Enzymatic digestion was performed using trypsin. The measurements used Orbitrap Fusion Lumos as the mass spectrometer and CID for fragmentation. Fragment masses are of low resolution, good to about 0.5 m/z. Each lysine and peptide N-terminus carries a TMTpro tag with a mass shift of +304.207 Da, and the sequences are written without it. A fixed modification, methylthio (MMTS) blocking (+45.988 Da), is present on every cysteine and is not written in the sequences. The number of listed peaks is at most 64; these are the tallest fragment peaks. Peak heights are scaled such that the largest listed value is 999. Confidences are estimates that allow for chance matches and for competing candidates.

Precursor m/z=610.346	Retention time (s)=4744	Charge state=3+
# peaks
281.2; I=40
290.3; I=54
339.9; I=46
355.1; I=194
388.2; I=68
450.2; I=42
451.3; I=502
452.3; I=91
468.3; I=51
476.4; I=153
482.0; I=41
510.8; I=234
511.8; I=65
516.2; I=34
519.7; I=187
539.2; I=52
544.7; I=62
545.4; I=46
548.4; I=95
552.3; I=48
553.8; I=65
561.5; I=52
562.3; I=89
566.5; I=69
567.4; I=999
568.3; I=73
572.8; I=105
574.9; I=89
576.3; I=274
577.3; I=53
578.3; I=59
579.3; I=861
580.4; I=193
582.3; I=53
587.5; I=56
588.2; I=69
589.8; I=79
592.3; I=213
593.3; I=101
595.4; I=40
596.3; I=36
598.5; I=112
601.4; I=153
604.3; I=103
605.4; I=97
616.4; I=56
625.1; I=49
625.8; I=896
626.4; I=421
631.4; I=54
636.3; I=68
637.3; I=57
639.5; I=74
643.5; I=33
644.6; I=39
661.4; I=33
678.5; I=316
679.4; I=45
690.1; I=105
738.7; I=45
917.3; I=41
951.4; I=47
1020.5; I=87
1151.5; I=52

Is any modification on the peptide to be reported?
None.

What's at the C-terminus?
K (lysine).

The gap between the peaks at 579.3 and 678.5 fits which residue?
A gap of 99.2 fits valine (V), residue mass 99.1.

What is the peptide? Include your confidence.
NMGSWASLVQK
ID confidence: 99%

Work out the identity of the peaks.
| m/z | ion |
|---|---|
| 451.3 | y1 |
| 579.3 | y2 |
| 678.5 | y3 |
| 951.4 | b6 |
| 476.4 | b6 2+ |
| 519.7 | b7 2+ |
| 1151.5 | b8 |
| 576.3 | b8 2+ |
| 625.8 | b9 2+ |
| 690.1 | b10 2+ |
| 561.5 | y2-H2O |
| 562.3 | y2-NH3 |
| 661.4 | y3-NH3 |
| 1020.5 | b7-H2O |
| 510.8 | b7-H2O 2+ |
| 567.4 | b8-H2O 2+ |
| 604.3 | precursor-H2O 3+ |
| 452.3 | y1 13C |
| 580.4 | y2 13C |
| 679.4 | y3 13C |

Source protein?
Bromodomain-containing protein 4 (BRD4, O60885), residues 1198 to 1208.